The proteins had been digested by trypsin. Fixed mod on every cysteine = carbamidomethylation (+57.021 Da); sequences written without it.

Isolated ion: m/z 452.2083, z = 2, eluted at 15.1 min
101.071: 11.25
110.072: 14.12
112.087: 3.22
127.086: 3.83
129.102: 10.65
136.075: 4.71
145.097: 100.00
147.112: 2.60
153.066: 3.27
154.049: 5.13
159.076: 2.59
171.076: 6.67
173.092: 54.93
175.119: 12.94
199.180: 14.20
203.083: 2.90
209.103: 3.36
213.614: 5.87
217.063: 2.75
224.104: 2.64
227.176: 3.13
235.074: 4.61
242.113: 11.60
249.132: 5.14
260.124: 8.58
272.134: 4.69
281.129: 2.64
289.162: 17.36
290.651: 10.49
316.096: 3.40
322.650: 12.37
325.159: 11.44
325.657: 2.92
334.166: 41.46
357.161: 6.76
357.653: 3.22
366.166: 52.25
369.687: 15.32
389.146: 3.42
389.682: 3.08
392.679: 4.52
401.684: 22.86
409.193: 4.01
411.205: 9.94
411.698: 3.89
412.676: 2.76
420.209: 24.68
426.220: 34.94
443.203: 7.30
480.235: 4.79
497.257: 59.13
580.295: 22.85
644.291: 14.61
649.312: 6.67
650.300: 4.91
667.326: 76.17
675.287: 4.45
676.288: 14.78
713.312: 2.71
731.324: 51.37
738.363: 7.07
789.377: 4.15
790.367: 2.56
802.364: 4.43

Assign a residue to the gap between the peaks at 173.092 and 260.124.
A difference of 87.032 is observed; it matches serine (S), residue mass 87.032.

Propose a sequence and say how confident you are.
TASM(+15.99)AHNR
Confidence: 99%

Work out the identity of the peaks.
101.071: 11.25 ?
110.072: 14.12 immonium H
112.087: 3.22 immonium R-NH3
127.086: 3.83 ?
129.102: 10.65 ?
136.075: 4.71 ?
145.097: 100.00 a2
147.112: 2.60 ?
153.066: 3.27 ?
154.049: 5.13 ?
159.076: 2.59 internal AS
171.076: 6.67 ?
173.092: 54.93 b2
175.119: 12.94 y1
199.180: 14.20 ?
203.083: 2.90 ?
209.103: 3.36 internal AH
213.614: 5.87 ?
217.063: 2.75 internal SM(+15.99)-H2O
224.104: 2.64 ?
227.176: 3.13 ?
235.074: 4.61 internal SM(+15.99)
242.113: 11.60 b3-H2O
249.132: 5.14 y4 2+
260.124: 8.58 b3
272.134: 4.69 y2-NH3
281.129: 2.64 ?
289.162: 17.36 y2
290.651: 10.49 y5-CH4SO 2+
316.096: 3.40 ?
322.650: 12.37 y5 2+
325.159: 11.44 ?
325.657: 2.92 ?
334.166: 41.46 y6-CH4SO 2+
357.161: 6.76 y6-H2O 2+
357.653: 3.22 y6-NH3 2+
366.166: 52.25 y6 2+
369.687: 15.32 y7-CH4SO 2+
389.146: 3.42 b4-H2O
389.682: 3.08 ?
392.679: 4.52 y7-H2O 2+
401.684: 22.86 y7 2+
409.193: 4.01 y3-NH3
411.205: 9.94 ?
411.698: 3.89 ?
412.676: 2.76 ?
420.209: 24.68 parent-CH4SO 2+
426.220: 34.94 y3
443.203: 7.30 parent-H2O 2+
480.235: 4.79 y4-NH3
497.257: 59.13 y4
580.295: 22.85 y5-CH4SO
644.291: 14.61 y5
649.312: 6.67 ?
650.300: 4.91 ?
667.326: 76.17 y6-CH4SO
675.287: 4.45 ?
676.288: 14.78 ?
713.312: 2.71 y6-H2O
731.324: 51.37 y6
738.363: 7.07 y7-CH4SO
789.377: 4.15 ?
790.367: 2.56 ?
802.364: 4.43 y7

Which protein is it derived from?
Band 3 anion transport protein (Slc4a1, P04919), residues 310 to 317.

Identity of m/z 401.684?
The ion y7 2+ gives the peak at m/z 401.684; it corresponds to the last 7 residues (ASMAHNR), charge 2+.

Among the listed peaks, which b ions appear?
b2 and b3.